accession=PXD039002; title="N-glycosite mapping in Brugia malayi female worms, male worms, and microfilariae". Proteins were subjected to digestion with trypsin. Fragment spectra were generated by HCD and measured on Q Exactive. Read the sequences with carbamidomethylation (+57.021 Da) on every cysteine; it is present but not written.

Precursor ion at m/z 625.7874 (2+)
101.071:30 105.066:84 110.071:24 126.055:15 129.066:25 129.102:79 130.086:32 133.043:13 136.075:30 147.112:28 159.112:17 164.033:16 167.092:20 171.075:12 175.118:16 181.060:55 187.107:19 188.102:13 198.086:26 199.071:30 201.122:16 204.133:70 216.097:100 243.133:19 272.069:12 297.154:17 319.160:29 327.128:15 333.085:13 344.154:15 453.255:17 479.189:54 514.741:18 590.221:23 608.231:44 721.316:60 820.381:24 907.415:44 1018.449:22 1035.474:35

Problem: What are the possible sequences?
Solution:
  SQQSVLECDGK	secure, 99%

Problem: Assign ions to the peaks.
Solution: 101.071 imm(Q); 129.102 y1-H2O; 130.086 y1-NH3; 133.043 imm(C(cam)); 147.112 y1; 187.107 y2-NH3; 188.102 a2; 198.086 b2-H2O; 199.071 b2-NH3; 204.133 y2; 216.097 b2; 243.133 internal LE; 319.160 y3; 327.128 b3-NH3; 333.085 internal CDG; 344.154 b3; 479.189 y4; 590.221 y5-H2O; 608.231 y5; 721.316 y6; 820.381 y7; 907.415 y8; 1018.449 y9-NH3; 1035.474 y9

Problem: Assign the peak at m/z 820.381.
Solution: What appears at m/z 820.381 is y7, namely the last 7 residues (VLECDGK), charge 1+.